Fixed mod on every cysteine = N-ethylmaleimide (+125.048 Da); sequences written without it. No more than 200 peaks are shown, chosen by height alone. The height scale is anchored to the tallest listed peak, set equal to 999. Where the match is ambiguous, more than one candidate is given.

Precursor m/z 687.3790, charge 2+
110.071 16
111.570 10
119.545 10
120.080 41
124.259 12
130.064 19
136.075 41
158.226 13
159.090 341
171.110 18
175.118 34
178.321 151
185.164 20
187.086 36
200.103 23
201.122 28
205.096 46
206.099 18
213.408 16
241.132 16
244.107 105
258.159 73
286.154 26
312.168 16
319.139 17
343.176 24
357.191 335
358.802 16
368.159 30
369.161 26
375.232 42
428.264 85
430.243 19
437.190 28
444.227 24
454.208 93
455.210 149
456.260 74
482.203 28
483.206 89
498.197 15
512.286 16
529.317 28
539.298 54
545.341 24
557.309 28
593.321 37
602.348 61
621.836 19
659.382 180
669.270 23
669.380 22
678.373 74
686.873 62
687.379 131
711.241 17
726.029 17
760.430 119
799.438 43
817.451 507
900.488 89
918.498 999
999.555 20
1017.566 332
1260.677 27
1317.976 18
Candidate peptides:
* LGWVTGTGGGISLR 0.99
Calculated mass: 1372.7463 Da; Explained intensity: 75%; From protein: Methylthioribulose-1-phosphate dehydratase (MDE1, A0A061AKI3); Position in protein: 41-54; Taxon: Rhodotorula toruloides
Assignments: Imm-W at 159.090, b2 at 171.110, y1 at 175.118, internal VT at 201.122, internal GW at 244.107, internal WV-CO at 258.159, internal WV at 286.154, internal GWV at 343.176, b3 at 357.191, y3 at 375.232, a4 at 428.264, b4 at 456.260, b5-H2O at 539.298, y5 at 545.341, b5 at 557.309, y12-H2O²⁺ at 593.321, y13-H2O²⁺ at 621.836, y7 at 659.382, p-H2O²⁺ at 678.373, p²⁺ at 687.379, y8 at 760.430, y9-H2O at 799.438, y9 at 817.451, y10-H2O at 900.488, y10 at 918.498, y11-H2O at 999.555, y11 at 1017.566, y13 at 1260.677

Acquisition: Organisms in this study: Yarrowia lipolytica and Rhodotorula toruloides. Conditions of this sample: strain: IFO0880; material: cells; method: label-free data-dependent acquisition, Orbitrap Fusion Lumos. The proteins had been digested by trypsin. Fragmentation mode: HCD.